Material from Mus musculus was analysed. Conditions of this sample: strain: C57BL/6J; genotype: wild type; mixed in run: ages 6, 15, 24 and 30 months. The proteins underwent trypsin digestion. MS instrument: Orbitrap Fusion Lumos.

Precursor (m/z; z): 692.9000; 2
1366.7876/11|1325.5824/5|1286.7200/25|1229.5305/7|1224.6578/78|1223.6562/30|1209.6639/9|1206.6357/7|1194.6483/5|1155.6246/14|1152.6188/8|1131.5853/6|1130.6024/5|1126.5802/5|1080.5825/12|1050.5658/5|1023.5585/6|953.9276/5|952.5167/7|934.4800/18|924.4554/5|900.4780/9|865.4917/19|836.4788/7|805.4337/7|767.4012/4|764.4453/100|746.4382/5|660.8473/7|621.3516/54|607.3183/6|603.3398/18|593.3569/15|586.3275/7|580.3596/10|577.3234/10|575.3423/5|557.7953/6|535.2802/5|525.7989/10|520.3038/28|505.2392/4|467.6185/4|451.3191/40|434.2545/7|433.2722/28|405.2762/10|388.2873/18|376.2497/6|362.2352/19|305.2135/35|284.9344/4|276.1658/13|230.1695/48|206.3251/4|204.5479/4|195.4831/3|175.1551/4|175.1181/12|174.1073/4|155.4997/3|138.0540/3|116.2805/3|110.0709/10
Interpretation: [TMTpro]-GASTPSEK[TMTpro] (confidence 99%)
Mods: a TMTpro tag on the N-terminus and a TMTpro tag on K8 | Monoisotopic mass: 1383.7855 Da | Error: -0.0 ppm | Intensity explained: 47% | Bonds covered: 6 of 7 | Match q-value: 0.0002 | Protein's organism: Mus musculus
Marked peaks: tag ion = 305.21, b1 = 362.24, a2 = 405.28, b2 = 433.27, y1 = 451.32, b3 = 520.30, y2 = 580.36, a4 = 593.36, b4-H2O = 603.34, b4 = 621.35, y4-H2O = 746.44, y4 = 764.45, b6 = 805.43, y5 = 865.49, b7 = 934.48, y6 = 952.52, y7 = 1023.56